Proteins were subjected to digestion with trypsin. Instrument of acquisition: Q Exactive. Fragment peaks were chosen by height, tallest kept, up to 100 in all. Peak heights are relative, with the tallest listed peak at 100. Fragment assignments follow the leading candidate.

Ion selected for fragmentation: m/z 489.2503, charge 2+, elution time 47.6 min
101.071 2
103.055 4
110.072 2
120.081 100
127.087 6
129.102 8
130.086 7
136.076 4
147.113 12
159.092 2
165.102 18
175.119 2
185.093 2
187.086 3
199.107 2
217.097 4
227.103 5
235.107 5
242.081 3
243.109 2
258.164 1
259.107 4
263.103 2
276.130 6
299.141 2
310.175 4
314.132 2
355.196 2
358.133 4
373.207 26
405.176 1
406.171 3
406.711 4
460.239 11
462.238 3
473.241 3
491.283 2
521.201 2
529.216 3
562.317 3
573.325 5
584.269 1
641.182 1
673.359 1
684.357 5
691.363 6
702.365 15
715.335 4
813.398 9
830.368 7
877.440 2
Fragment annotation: 147.113 y1 +K | 373.207 y3 +PE | 460.239 y4 +S | 573.325 y5 +L | 702.365 y6 +E | 276.130 b2 +FQ | 405.176 b3 +E | 129.102 y1-H2O | 130.086 y1-NH3 | 355.196 y3-H2O | 684.357 y6-H2O | 813.398 y7-NH3 | 406.711 y7-H2O²⁺ | 259.107 b2-NH3 | 185.093 int SP | 199.107 int PE-CO | 227.103 int PE | 314.132 int SPE | 101.071 imm Q | 120.081 imm F
Assignment: FQELSPEK
Probability correct: 0.99
Molecular formula: C44H68N10O15
Theoretical neutral mass: 976.4866 Da
Error: -0.5 ppm
Intensity explained: 68%
Cleavages seen: 5 of 7
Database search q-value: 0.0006
Stretches of unproven order: F1-Q2, P6-E7